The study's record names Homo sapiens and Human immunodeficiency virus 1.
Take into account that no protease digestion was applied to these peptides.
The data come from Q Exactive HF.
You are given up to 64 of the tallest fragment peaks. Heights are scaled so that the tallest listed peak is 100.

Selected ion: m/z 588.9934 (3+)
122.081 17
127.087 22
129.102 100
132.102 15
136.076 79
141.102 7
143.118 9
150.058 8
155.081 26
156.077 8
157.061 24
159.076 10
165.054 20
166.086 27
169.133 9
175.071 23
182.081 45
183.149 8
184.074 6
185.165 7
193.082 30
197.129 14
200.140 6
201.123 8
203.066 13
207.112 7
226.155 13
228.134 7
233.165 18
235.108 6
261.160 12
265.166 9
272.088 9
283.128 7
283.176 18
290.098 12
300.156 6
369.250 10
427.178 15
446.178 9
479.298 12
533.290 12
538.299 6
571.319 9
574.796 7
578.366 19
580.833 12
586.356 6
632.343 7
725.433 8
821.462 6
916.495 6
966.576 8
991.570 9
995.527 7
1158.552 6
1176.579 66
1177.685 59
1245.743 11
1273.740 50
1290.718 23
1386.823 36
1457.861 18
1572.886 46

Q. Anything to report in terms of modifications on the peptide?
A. No modification to report.

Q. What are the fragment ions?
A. y2 at 193.082, b2 at 155.081, b3 at 283.176, b5 at 479.298, b6 at 578.366, b7 at 725.433, b9 at 966.576, b11^2 at 580.833, b12 at 1273.740, b13 at 1386.823, b14 at 1457.861, b15 at 1572.886, y2-18 at 175.071, y3-18 at 290.098, b3-18 at 265.166, b16-18^2 at 821.462, a2 at 127.087, a12 at 1245.743, LAD internal at 300.156

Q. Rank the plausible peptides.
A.
1. GPKPVVFLQHGLLADSS, 99%